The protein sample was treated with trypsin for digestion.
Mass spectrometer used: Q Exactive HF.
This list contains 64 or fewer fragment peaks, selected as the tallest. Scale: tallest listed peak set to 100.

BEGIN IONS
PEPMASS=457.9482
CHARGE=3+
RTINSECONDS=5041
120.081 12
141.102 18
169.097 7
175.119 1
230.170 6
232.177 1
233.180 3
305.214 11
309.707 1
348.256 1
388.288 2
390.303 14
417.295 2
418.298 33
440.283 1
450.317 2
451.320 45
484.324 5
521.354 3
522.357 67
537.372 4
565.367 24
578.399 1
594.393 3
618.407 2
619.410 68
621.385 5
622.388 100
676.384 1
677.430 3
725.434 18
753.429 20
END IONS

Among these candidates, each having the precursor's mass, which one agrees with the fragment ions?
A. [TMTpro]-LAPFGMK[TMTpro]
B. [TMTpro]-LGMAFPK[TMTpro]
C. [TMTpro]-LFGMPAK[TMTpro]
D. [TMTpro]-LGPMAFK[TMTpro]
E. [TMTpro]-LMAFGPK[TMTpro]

Option: C; peptide: [TMTpro]-LFGMPAK[TMTpro].

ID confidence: secure, 99%
Fragment ions:
120.081 → Imm-F
141.102 → internal-PA-CO
169.097 → internal-PA
305.214 → whole tag
390.303 → a1
418.298 → b1
451.320 → y1
522.357 → y2
537.372 → a2
565.367 → b2
594.393 → a3
619.410 → y3
622.388 → b3
725.434 → a4
753.429 → b4